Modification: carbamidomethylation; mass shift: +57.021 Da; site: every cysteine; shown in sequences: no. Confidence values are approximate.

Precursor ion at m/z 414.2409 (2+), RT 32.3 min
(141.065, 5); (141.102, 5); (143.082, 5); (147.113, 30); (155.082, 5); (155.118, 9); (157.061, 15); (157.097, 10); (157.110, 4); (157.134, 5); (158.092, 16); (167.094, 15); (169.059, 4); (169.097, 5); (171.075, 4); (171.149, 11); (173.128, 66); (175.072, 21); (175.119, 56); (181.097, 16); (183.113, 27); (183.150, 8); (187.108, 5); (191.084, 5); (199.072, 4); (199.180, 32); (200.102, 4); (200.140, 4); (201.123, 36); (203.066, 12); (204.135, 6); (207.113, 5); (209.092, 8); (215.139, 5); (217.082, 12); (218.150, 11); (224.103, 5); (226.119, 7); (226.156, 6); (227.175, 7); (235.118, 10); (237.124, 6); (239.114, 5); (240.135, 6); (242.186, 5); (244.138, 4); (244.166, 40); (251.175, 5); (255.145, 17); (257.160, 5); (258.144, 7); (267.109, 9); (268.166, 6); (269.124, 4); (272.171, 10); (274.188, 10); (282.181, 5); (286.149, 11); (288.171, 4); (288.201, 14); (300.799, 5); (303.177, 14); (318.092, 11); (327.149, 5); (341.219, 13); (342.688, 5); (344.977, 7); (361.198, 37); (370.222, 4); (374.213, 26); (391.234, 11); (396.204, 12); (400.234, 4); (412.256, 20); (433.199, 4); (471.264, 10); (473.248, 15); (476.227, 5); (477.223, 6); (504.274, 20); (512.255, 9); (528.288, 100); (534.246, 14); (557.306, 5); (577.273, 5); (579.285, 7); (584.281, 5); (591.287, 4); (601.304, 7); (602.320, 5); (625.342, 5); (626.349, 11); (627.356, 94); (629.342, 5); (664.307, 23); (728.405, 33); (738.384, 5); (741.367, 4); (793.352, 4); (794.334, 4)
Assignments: y1-H2O = 157.11 | y1-NH3 = 158.09 | a2 = 173.13 | y1 = 175.12 | b2-H2O = 183.11 | b2 = 201.12 | TVG-H2O internal = 240.14 | y2-NH3 = 255.15 | TVG internal = 258.14 | y2 = 272.17 | b3-H2O = 282.18 | y3 = 400.23 | y4 = 471.26 | y5 = 528.29 | y6 = 627.36 | y7 = 728.41
Sequences that fit:
1) VTVGAQPR: 0.99
Mods: none | Elemental formula: C35H62N12O11 | Bond coverage: 7 of 7 | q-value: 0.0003 | Protein match: ubiquitinyl hydrolase 1 (Otulin, B0BMY6) | Protein positions: 35-42 | Neutral mass: 826.467 Da | Order not shown by the fragments: none

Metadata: Taxon: Rattus norvegicus. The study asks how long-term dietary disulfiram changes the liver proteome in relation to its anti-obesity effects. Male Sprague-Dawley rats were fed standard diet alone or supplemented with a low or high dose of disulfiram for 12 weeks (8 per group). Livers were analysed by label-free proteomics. Sample conditions: strain: Sprague-Dawley; material: liver; treatment: disulfiram; dose: 100 mg/kg body weight; medium: standard diet; time: 12 weeks. Protease: trypsin. The fragmentation method was HCD, and the measurements were made on Q Exactive.